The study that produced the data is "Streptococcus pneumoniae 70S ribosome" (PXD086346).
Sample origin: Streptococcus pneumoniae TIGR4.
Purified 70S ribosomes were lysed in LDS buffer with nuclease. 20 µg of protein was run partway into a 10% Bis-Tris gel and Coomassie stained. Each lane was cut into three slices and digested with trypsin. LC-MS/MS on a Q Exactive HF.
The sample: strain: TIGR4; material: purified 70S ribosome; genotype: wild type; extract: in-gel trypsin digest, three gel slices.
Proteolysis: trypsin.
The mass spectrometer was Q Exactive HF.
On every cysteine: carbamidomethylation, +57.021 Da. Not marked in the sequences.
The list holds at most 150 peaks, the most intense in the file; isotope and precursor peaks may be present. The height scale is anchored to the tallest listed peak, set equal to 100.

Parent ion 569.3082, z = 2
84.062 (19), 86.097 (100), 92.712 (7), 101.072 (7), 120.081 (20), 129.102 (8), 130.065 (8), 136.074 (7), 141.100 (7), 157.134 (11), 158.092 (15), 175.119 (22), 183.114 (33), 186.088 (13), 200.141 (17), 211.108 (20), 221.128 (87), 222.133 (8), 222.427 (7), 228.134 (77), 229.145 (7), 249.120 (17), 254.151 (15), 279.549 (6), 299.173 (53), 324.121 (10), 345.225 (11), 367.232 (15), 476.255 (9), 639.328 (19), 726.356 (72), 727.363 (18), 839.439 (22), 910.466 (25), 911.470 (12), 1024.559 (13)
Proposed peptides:
- LNALSYMGIR (confidence 0.99)
Modified residues: none
Chemical formula: C50H84N14O14S
Matched intensity: 63%
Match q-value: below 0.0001
Precursor neutral mass: 1136.602 Da
Order not fixed by the main ion series: L1-N2, G8-I9
Peak annotations:
imm. L/I	86.097
imm. Y	136.074
y1-NH3	158.092
y1	175.119
int. NA	186.088
a2	200.141
b2-NH3	211.108
b2	228.134
b3	299.173
y3	345.225
y4	476.255
y5	639.328
y6	726.356
y6 iso1	727.363
y7	839.439
y8	910.466
y8 iso1	911.470